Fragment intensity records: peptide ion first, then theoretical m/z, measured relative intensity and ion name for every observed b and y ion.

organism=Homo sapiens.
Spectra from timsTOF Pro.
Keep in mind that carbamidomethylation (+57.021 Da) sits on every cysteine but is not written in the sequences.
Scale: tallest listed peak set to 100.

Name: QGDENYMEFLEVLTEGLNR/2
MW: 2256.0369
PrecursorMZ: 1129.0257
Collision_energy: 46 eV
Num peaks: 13
289.162 84 y2
301.114 100 b3
430.157 84 b4
459.267 77 y4
707.263 34 b6
802.442 68 y7
901.510 73 y8
967.346 76 b8
1030.553 46 y9
1114.415 97 b9
1143.637 74 y10
1419.748 51 y12
1550.788 56 y13

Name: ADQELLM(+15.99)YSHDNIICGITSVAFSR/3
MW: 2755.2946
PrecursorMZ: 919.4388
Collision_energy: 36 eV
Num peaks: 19
409.219 39 y3
444.173 52 b4
480.257 57 y4
549.274 88 y10++
602.769 59 b10++
666.357 68 y6
670.341 57 b6
717.304 77 b12++
767.405 49 y7
817.376 86 b7
830.388 9 b14++
910.403 7 b15++
937.510 59 y9
938.914 9 b16++
995.456 54 b17++
1097.541 74 y10
1100.530 61 y19++
1210.625 100 y11
1659.768 40 b14

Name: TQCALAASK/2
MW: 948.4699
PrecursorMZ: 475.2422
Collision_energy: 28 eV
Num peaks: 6
305.182 26 y3
376.219 100 y4
461.181 62 b4
489.303 71 y5
560.340 72 y6
720.371 53 y7

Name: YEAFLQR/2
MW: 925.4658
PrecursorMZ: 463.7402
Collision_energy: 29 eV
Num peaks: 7
293.113 35 b2
303.178 24 y2
364.150 17 b3
416.262 54 y3
563.330 23 y4
634.367 100 y5
763.410 47 y6

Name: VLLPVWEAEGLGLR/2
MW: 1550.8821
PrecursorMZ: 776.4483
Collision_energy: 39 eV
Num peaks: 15
213.160 65 b2
326.244 71 b3
345.224 43 y3
458.309 49 y4
515.330 61 y5
644.373 81 y6
708.444 73 b6
715.410 100 y7
837.487 46 b7
844.452 78 y8
1030.532 88 y9
1037.567 15 b9
1129.600 54 y10
1226.653 62 y11
1339.737 33 y12

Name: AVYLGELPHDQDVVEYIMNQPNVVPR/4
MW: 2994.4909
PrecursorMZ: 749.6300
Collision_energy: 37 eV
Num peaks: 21
272.172 37 y2
334.176 36 b3
371.240 25 y3
462.257 21 y8++
470.309 47 y4
584.352 39 y5
633.324 9 b6
669.820 33 b12++
681.404 100 y6
746.408 33 b7
768.888 33 b14++
809.463 29 y7
833.410 28 b15++
843.461 34 b8
923.506 9 y8
1008.496 14 y17++
1054.546 14 y9
1167.630 13 y10
1223.605 19 b11
1330.694 19 y11
1338.632 29 b12

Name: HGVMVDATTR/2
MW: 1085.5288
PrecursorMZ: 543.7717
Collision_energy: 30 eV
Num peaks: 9
425.197 100 b4
448.251 73 y4
563.278 30 y5
639.292 36 b6
662.347 49 y6
793.387 42 y7
811.377 26 b8
892.456 45 y8
949.477 61 y9

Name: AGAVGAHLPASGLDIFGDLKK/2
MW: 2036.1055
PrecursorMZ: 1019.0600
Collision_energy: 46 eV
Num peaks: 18
275.208 21 y2
299.171 24 b4
388.292 18 y3
427.230 23 b6
560.340 16 y5
564.289 20 b7
677.373 100 b8
707.409 11 y6
820.493 18 y7
845.463 13 b10
935.520 11 y8
1102.600 32 b13
1105.625 14 y10
1192.657 19 y11
1217.627 7 b14
1360.747 11 y13
1473.831 13 y14
1477.780 14 b16

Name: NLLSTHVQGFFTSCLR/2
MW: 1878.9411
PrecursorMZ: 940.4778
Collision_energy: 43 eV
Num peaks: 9
341.218 61 b3
535.266 66 y4
666.357 66 b6
765.425 100 b7
893.484 55 b8
930.450 52 y7
1115.530 62 y9
1214.599 72 y10
1539.737 37 y13

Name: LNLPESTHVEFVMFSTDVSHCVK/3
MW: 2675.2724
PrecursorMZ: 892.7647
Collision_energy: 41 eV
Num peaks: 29
228.134 54 b2
341.218 65 b3
473.227 90 y8++
543.271 38 y4
590.277 60 y10++
630.303 65 y5
634.320 71 b11++
654.346 46 b6
683.854 100 b12++
729.371 62 y6
755.393 62 b7
778.865 62 y13++
844.398 91 y7
866.424 68 b15++
892.452 18 b8
892.921 95 y15++
945.446 29 y8
961.450 59 y16++
991.521 39 b9
1032.478 26 y9
1067.512 64 b19++
1120.012 67 y19++
1168.538 99 y20++
1179.546 73 y10
1225.080 52 y21++
1267.632 74 b11
1282.101 69 y22++
1310.587 34 y11
1366.700 15 b12

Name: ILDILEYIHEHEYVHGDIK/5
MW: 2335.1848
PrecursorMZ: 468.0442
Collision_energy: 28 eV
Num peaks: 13
260.197 100 y2
342.202 85 b3
432.245 69 y4
455.286 69 b4
549.272 69 y9++
568.370 50 b5
569.304 47 y5
668.373 43 y6
682.323 17 y11++
941.460 43 y15++
1055.516 6 y17++
1226.580 23 y10
1363.639 17 y11

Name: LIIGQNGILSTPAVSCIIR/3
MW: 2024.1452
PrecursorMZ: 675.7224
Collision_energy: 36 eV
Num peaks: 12
288.203 54 y2
401.287 71 y3
458.258 61 y8++
561.318 59 y4
639.382 46 b6
648.350 46 y5
696.404 54 b7
747.418 100 y6
809.488 26 b8
818.455 74 y7
915.508 45 y8
1103.588 28 y10